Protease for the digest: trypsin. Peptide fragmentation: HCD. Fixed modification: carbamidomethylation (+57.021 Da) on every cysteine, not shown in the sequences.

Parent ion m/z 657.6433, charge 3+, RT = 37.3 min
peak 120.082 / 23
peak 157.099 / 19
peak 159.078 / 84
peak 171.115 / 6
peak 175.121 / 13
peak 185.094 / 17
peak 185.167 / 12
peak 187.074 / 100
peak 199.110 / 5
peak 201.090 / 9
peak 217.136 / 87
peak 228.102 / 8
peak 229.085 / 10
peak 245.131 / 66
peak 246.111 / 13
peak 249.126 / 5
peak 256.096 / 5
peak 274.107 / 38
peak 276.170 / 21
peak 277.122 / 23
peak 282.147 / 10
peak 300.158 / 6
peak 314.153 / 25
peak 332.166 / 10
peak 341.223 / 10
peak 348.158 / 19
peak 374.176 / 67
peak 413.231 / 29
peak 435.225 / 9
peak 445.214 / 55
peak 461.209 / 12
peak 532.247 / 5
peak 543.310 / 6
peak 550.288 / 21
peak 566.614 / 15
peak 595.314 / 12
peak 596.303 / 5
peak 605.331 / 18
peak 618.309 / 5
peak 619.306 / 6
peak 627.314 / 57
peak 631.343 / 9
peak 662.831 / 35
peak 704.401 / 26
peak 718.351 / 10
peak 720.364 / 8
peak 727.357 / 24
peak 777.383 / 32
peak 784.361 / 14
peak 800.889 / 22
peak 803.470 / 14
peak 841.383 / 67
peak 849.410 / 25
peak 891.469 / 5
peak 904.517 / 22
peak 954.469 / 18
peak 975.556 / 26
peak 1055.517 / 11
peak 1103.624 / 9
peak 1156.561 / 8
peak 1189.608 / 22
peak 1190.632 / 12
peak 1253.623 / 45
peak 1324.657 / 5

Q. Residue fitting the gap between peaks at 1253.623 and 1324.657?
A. The residue matching the gap of 71.034 is alanine (A), residue mass 71.037.

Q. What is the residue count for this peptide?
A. Peptide length = 18 residues.

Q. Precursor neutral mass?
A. By the relation M = (m/z − 1.00728) × 3, M is 1969.908 Da.

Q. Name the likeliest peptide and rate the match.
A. DASPFEAPTTLGSM[Oxidation]HHTR
Reliability: 99%
Alternative assignments: n/a

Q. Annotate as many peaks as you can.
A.
ion	m/z
y1	175.121
y2	276.170
y3	413.231
y4	550.288
y6	784.361
y7	841.383
y8	954.469
y9	1055.517
y10	1156.561
y11	1253.623
y11²⁺	627.314
y12	1324.657
y12²⁺	662.831
y13²⁺	727.357
y14²⁺	800.889
y15²⁺	849.410
y15³⁺	566.614
y17³⁺	619.306
b2	187.074
b3	274.107
y6-CH4SO	720.364
y7-CH4SO	777.383
y11-CH4SO²⁺	595.314
y11-H2O²⁺	618.309
y13-H2O²⁺	718.351
b3-H2O	256.096
a2	159.078
a3	246.111
internal SP-CO	157.099
internal LG	171.115
internal SP	185.094
internal PT	199.110
internal EA	201.090
internal PF-CO	217.136
internal PF	245.131
internal FE-CO	249.126
internal FE	277.122
internal PTT-H2O	282.147
internal PTT	300.158
internal SPF-H2O	314.153
internal SPF	332.166
internal FEA	348.158
internal PFE	374.176
internal PFEA	445.214
internal SPFE	461.209
imm(F)	120.082